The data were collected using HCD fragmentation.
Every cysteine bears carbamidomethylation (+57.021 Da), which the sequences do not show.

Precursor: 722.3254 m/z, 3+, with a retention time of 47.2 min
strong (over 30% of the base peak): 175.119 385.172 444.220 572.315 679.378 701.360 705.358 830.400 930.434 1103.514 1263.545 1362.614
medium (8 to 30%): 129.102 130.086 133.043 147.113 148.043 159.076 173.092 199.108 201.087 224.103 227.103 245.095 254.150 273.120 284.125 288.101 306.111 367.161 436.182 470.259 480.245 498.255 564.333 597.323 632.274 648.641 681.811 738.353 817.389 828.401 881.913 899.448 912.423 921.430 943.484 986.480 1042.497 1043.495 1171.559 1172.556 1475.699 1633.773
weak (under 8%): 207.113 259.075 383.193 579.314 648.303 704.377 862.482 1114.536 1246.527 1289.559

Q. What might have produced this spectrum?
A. GTM[+15.9949]PEGTIVCCLEEKPGDR
ID confidence: 99%
Also possible: none found

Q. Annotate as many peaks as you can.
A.
175.119,y1
444.220,y4
572.315,y5
701.360,y6
830.400,y7
943.484,y8
1103.514,y9
1263.545,y10
632.274,y10(2+)
1362.614,y11
681.811,y11(2+)
1475.699,y12
738.353,y12(2+)
1633.773,y14
817.389,y14(2+)
881.913,y15(2+)
930.434,y16(2+)
159.076,b2
306.111,b3
273.120,y2-17
1246.527,y10-17
921.430,y16-18(2+)
288.101,b3-18
199.108,int(PE-28)
227.103,int(PE)
245.095,int(M[+15.9949]P)
284.125,int(PEG)
385.172,int(PEGT)
498.255,int(PEGTI)
597.323,int(PEGTIV)
133.043,C(cam) immonium